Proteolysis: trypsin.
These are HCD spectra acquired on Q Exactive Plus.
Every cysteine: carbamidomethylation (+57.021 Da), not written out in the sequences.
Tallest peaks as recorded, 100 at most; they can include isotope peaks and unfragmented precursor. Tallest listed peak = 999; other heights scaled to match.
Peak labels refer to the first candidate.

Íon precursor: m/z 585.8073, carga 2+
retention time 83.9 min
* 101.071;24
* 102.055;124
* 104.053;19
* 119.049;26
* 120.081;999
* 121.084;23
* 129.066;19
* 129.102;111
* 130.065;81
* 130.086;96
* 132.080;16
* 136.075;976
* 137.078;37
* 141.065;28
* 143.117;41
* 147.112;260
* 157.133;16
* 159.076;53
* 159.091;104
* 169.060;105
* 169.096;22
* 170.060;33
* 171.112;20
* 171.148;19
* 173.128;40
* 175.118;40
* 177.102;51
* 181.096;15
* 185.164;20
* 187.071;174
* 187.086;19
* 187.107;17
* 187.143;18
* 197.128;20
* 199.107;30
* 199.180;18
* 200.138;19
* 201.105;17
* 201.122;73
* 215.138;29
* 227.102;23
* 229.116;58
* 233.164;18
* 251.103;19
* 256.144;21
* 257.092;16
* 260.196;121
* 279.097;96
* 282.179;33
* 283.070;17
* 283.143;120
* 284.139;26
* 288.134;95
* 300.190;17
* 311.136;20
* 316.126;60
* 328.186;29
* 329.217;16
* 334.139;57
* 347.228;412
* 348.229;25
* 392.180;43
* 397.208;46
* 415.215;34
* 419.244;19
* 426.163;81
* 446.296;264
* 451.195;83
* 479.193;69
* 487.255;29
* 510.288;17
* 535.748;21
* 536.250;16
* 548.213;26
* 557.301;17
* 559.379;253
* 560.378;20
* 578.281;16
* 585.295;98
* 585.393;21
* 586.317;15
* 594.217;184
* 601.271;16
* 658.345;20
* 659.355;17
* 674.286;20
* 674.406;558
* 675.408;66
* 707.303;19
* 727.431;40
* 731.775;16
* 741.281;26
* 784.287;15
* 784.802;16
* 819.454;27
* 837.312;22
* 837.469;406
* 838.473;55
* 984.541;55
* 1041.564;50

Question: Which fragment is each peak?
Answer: 120.081 -> F immonium, 136.075 -> Y immonium, 674.406 -> y6, 347.228 -> y3, 837.469 -> y7, 446.296 -> y4, 147.112 -> y1, 559.379 -> y5, 594.217 -> b5-H2O, 187.071 -> b2, 102.055 -> a1, 260.196 -> y2, 283.143 -> int FY-CO, 129.102 -> y1-H2O, 169.060 -> b2-H2O, 130.086 -> y1-NH3, 279.097 -> int YN[Deamidated], 426.163 -> int FYN[Deamidated], 201.122 -> int SL, 479.193 -> b4-H2O, 675.408 -> y6 13C, 316.126 -> b3-H2O, 229.116 -> int N[Deamidated]I, 334.139 -> b3, 984.541 -> y8, 838.473 -> y7 13C, 159.076 -> a2, 1041.564 -> y9, 392.180 -> int YN[Deamidated]I, 173.128 -> int SL-CO, 137.078 -> Y immonium 13C, 415.215 -> int N[Deamidated]IVS, 282.179 -> int IVS-H2O, 328.186 -> int N[Deamidated]IV, 819.454 -> y7-H2O, 348.229 -> y3 13C, 121.084 -> F immonium 13C, 169.096 -> int VS-H2O, 560.378 -> y5 13C, 311.136 -> int FY, 251.103 -> int YN[Deamidated]-CO, 707.303 -> b6-H2O, 187.107 -> int VS, 300.190 -> int IVS, 329.217 -> y3-H2O

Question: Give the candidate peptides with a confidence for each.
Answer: EGFYN[Deamidated]IVSLK (confidence 99%)

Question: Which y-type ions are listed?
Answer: y1, y2, y3, y4, y5, y6, y7, y8 and y9.

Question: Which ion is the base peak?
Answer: The peak at m/z 120.081 is F immonium: the immonium ion of phenylalanine.

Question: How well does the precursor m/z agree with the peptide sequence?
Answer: Calculated m/z 585.8057 implies an error of +2.7 ppm.